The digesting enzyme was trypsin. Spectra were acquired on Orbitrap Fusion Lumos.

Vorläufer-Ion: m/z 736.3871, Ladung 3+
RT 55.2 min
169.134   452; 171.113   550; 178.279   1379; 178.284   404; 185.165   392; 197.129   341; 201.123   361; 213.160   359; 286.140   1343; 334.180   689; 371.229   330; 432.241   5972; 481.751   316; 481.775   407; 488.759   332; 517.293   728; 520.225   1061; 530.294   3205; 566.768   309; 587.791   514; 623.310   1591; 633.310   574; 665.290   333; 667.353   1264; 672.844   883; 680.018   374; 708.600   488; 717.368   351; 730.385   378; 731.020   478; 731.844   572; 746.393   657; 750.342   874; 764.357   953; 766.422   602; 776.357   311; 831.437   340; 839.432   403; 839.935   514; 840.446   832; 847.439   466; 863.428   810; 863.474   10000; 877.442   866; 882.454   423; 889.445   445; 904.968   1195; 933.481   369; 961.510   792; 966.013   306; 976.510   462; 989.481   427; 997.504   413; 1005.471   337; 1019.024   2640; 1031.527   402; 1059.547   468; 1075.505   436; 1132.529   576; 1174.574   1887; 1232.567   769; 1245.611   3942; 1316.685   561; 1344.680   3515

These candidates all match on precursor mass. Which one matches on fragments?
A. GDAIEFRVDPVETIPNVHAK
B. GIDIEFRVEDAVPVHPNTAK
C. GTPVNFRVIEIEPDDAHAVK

B

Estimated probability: 0.99
Explained peaks: internal-VP-CO = 169.134, b2 = 171.113, internal-VP = 197.129, y2-NH3 = 201.123, b3 = 286.140, y6^2 = 334.180, y8^2 = 432.241, y9^2 = 481.775, y10^2 = 517.293, y5 = 530.294, b10^2 = 587.791, b11^2 = 623.310, y6 = 667.353, b12^2 = 672.844, parent-H2O^3 = 730.385, y7 = 766.422, b7 = 831.437, b15^2 = 839.432, b15^2 isotope = 839.935, y15^2 = 840.446, y8 = 863.474, y16^2 = 904.968, y17^2 = 961.510, y18^2 = 1019.024, b9 = 1059.547, b10 = 1174.574, b11 = 1245.611, a12 = 1316.685, b12 = 1344.680